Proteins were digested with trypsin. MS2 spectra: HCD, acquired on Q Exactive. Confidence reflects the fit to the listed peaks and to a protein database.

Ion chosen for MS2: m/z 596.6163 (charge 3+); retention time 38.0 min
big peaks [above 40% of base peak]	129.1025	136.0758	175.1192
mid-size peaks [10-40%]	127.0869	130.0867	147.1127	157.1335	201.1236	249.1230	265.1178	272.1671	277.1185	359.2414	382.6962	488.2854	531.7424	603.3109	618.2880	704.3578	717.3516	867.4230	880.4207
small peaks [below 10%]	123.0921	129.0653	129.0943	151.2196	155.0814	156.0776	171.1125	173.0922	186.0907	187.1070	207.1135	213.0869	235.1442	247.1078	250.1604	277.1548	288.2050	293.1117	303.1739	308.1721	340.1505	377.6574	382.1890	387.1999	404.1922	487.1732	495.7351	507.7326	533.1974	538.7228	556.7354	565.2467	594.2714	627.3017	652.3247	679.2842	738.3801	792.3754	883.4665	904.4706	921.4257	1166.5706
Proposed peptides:
#1 FEAHHGIEYTDEALR (firm, 99%)
Mods: none
Elemental formula: C79H114N22O26
Calculated monoisotopic mass: 1786.8275 Da
Error: -0.2 ppm
Backbone bonds with an ion: 12 of 14
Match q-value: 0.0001
Stretches of unproven order: F1-E2, A3-H4
Interpreted peaks:
immonium Y	136.08
internal GI	171.11
y(1)	175.12
internal YT-H2O	247.11
a(2)	249.12
internal YT	265.12
b(2)	277.12
y(2)	288.21
internal EY	293.11
internal HGI	308.17
b(6)(2+)	340.15
y(3)	359.24
y(4)	488.29
y(5)	603.31
y(11)(2+)	652.32
y(6)	704.36
b(7)	792.38
y(7)	867.42
b(8)	921.43
y(10)	1166.57